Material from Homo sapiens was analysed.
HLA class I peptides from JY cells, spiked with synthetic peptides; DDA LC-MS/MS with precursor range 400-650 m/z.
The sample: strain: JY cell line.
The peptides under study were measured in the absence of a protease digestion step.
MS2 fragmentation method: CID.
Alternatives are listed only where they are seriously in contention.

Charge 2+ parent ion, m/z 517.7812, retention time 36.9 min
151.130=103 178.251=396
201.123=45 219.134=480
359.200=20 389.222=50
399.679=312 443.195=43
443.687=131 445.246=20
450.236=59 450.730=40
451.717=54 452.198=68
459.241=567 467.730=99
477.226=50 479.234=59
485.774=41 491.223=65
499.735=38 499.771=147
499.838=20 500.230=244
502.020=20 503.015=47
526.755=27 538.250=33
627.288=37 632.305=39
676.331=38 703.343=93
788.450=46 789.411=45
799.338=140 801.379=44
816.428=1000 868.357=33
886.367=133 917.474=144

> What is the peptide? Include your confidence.
  KIM[Oxidation]DQAITV, probability 0.99

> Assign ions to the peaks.
| m/z | ion |
|---|---|
| 219.134 | y2 |
| 389.222 | b3 |
| 632.305 | b5 |
| 703.343 | b6 |
| 816.428 | b7 |
| 917.474 | b8 |
| 459.241 | b8++ |
| 201.123 | y2-H2O |
| 450.236 | b8-H2O++ |
| 450.730 | b8-NH3++ |

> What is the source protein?
Propionyl-CoA carboxylase beta chain, mitochondrial (PCCB, P05166), residues 143 to 151.